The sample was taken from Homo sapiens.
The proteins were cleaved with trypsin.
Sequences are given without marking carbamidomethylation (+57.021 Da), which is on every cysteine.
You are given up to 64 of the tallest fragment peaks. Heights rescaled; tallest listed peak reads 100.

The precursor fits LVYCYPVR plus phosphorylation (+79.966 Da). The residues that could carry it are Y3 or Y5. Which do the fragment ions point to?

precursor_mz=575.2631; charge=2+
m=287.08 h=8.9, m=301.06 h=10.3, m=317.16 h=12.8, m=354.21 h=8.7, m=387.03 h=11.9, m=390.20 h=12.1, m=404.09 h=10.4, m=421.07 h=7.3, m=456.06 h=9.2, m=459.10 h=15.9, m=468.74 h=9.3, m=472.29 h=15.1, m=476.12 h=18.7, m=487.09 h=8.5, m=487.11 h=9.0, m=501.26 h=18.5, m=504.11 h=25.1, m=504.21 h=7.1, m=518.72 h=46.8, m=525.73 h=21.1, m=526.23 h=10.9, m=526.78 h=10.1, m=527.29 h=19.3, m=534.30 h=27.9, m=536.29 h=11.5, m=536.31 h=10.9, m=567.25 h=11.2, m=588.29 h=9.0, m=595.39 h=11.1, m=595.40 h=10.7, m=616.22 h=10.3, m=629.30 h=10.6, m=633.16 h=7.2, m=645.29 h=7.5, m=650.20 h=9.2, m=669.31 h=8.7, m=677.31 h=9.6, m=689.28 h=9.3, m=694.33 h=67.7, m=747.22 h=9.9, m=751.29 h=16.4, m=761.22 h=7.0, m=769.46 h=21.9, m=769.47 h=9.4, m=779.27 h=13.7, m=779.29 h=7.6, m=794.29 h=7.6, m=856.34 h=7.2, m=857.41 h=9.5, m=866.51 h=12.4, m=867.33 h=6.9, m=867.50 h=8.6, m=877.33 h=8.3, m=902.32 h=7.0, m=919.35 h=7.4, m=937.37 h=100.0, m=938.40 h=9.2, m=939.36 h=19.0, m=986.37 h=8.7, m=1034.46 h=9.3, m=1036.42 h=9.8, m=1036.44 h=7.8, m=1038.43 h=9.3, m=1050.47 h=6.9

site: Y3 | peptide: LVY[Phospho]CYPVR. There is a fit between y4 at 534.30, b4 at 616.22 and y5 at 694.33 and Y3, and none between y4 at 534.30, b4 at 616.22 and y5 at 694.33 and Y5.

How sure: 99%
Peak labels: [(534.30, "y4"), (694.33, "y5"), (937.37, "y6"), (1036.44, "y7"), (518.72, "y7^2"), (616.22, "b4"), (779.29, "b5"), (354.21, "y3-NH3"), (677.31, "y5-NH3"), (751.29, "a5")]